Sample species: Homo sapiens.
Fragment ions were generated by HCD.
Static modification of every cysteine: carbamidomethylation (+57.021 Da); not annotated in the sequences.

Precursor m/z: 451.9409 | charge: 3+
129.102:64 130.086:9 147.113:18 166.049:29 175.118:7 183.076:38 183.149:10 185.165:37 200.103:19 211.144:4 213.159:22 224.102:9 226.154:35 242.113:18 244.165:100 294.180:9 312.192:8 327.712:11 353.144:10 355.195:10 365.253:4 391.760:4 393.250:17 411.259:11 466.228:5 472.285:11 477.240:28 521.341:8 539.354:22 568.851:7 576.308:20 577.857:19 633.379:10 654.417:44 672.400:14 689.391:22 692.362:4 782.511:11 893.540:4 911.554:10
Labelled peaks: y1 +K (147.113) | y2 +P (244.165) | y6 (654.417) | y6++ (327.712) | y7 +K (782.511) | y7++ (391.760) | y11++ (577.857) | b2 +AQ (200.103) | y1-H2O (129.102) | y1-NH3 (130.086) | y2-H2O (226.154) | y5-H2O (539.354) | y11-H2O++ (568.851) | y12-NH3++ (633.379) | b2-NH3 (183.076) | int. PL-CO (183.149) | int. PL (211.144) | int. PLT-H2O (294.180) | int. PLT (312.192) | int. PLTV (411.259)
Interpretation: AQGTTLKPLTVPK (90%)
Monoisotopic mass: 1352.8028 Da
Share of listed intensity explained: 61%
Cleavages seen: 5 of 12
Source protein: Ras association domain-containing protein 2 (RASSF2, P50749)
Organism: Homo sapiens
Order not fixed by the main ion series: A1-Q2, G3-L6, P8-V11